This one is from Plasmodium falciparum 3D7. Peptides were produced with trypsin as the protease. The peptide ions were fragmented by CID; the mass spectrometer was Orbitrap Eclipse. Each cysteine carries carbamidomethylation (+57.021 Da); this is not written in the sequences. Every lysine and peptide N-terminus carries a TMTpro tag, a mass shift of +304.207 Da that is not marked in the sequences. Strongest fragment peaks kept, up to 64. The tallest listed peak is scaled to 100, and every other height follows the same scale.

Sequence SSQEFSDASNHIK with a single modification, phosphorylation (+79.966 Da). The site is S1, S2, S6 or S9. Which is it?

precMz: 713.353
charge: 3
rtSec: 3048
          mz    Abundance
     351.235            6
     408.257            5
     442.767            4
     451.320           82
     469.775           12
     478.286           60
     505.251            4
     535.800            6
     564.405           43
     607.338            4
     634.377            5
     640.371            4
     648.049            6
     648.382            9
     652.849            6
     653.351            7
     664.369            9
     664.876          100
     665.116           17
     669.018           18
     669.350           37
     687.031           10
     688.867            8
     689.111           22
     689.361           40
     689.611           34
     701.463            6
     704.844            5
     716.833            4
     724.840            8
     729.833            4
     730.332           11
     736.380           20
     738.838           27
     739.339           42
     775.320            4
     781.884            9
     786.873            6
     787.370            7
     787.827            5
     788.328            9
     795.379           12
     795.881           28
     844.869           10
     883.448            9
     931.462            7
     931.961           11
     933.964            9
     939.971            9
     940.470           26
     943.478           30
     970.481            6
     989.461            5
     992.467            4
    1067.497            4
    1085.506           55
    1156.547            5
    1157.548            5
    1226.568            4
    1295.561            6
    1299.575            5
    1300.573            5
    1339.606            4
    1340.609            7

The evidence from b6 at 970.481, b7 at 1085.506 and b8 at 1156.547 fits S9 and not S6. The evidence from b4 at 736.380, b5 at 883.448 and b7 at 1085.506 fits S9 and not S2. Judged by b4 at 736.380, b5 at 883.448 and b7 at 1085.506, the fit is to S9 and not to S1. The residue carrying it is S9: SSQEFSDAS[Phospho]NHIK.

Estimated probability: 0.99
Explained peaks:
y1: 451.320
y6-H3PO4++: 478.286
b7: 1085.506
y2: 564.405
b11-H3PO4++ isotope: 739.339
b11-H3PO4++: 738.838
b4: 736.380
b12-H3PO4++: 795.379
b5: 883.448
b11++ isotope: 788.328
y9-H3PO4++ isotope: 653.351
y3++: 351.235
y3: 701.463
y7-H3PO4++: 535.800
y9-H3PO4++: 652.849
b6: 970.481
b8 isotope: 1157.548
b8: 1156.547
b11++: 787.827
y4++: 408.257
b10-H3PO4: 1339.606
b7-H2O: 1067.497
y5-H3PO4++: 442.767
b3: 607.338